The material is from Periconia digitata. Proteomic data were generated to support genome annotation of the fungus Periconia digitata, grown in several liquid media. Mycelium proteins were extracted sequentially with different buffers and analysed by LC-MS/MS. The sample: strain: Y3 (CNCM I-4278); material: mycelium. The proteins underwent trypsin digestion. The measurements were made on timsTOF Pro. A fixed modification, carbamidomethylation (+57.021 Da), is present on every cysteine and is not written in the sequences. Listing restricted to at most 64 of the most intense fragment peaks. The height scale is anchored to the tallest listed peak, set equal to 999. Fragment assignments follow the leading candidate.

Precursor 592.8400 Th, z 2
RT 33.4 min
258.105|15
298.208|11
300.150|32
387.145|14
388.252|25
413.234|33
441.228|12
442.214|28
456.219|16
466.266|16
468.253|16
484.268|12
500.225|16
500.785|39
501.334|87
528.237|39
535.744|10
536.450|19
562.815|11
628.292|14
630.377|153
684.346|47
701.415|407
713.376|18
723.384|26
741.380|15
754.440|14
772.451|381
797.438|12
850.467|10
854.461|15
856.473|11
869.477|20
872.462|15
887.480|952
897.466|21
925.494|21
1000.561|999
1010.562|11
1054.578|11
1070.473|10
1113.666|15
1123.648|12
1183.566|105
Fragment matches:
- internal-DAA, 258.105
- b3, 298.208
- y4, 388.252
- b4, 413.234
- b5-18, 466.266
- b5, 484.268
- y10^2+, 500.785
- y5, 501.334
- y6, 630.377
- b7, 684.346
- y7, 701.415
- y8-18, 754.440
- y8, 772.451
- b8, 797.438
- b9-18, 850.467
- y9-18, 869.477
- y9, 887.480
- b10, 925.494
- y10, 1000.561
- y11, 1113.666
Call: AILDAAEIAGLK
Assignment confidence: near certain
PTMs: none | Calculated mass: 1183.6812 Da | Intensity explained: 87% | Cleavages seen: 9 of 11 | From protein: Heat shock protein Hsp88 (PDIGIT_LOCUS334, A0A9W4U1M1) | Neutral mass: 1183.665 Da